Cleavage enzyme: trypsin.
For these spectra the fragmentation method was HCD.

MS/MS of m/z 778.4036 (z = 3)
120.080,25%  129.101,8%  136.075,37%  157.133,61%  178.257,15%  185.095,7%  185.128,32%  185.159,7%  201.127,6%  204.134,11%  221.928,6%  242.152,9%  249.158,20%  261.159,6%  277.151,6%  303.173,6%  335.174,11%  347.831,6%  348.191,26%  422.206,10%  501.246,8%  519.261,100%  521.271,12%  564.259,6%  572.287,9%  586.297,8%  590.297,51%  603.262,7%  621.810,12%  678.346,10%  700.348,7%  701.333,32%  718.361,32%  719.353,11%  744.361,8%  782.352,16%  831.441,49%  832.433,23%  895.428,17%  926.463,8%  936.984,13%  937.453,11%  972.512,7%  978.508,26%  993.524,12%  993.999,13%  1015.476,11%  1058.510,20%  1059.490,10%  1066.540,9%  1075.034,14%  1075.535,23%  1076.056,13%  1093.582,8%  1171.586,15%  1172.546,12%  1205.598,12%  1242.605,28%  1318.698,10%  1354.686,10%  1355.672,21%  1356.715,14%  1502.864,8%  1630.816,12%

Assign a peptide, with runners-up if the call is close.
AIYIDQSHSLNLFLQAPSMGK
ID confidence: secure

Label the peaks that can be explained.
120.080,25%[imm F]  129.101,8%[y1-H2O]  136.075,37%[imm Y]  157.133,61%[a2]  178.257,15%[unknown]  185.095,7%[unknown]  185.128,32%[b2]  185.159,7%[unknown]  201.127,6%[unknown]  204.134,11%[y2]  221.928,6%[unknown]  242.152,9%[unknown]  249.158,20%[unknown]  261.159,6%[internal-LF]  277.151,6%[unknown]  303.173,6%[unknown]  335.174,11%[y3]  347.831,6%[unknown]  348.191,26%[b3]  422.206,10%[y4]  501.246,8%[y5-H2O]  519.261,100%[y5]  521.271,12%[unknown]  564.259,6%[unknown]  572.287,9%[y6-H2O]  586.297,8%[unknown]  590.297,51%[y6]  603.262,7%[unknown]  621.810,12%[b11^2]  678.346,10%[b12^2]  700.348,7%[y7-H2O]  701.333,32%[y7-NH3]  718.361,32%[y7]  719.353,11%[unknown]  744.361,8%[unknown]  782.352,16%[unknown]  831.441,49%[y8]  832.433,23%[unknown]  895.428,17%[unknown]  926.463,8%[unknown]  936.984,13%[y17^2]  937.453,11%[unknown]  972.512,7%[unknown]  978.508,26%[y9]  993.524,12%[y18^2]  993.999,13%[unknown]  1015.476,11%[b9]  1058.510,20%[unknown]  1059.490,10%[unknown]  1066.540,9%[y19-NH3^2]  1075.034,14%[y19^2]  1075.535,23%[y19^2 13C]  1076.056,13%[unknown]  1093.582,8%[unknown]  1171.586,15%[unknown]  1172.546,12%[unknown]  1205.598,12%[unknown]  1242.605,28%[b11]  1318.698,10%[y12]  1354.686,10%[unknown]  1355.672,21%[b12]  1356.715,14%[unknown]  1502.864,8%[unknown]  1630.816,12%[unknown]

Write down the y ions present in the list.
y2, y3, y4, y5, y6, y7, y8, y9, y12, y17, y18 and y19.

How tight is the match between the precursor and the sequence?
The expected m/z is 778.4035, making the error +0.2 ppm.

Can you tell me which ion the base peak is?
The peak at m/z 519.261 is the ion y5, which here means the last 5 residues (PSMGK), charge 1+.

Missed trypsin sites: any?
None.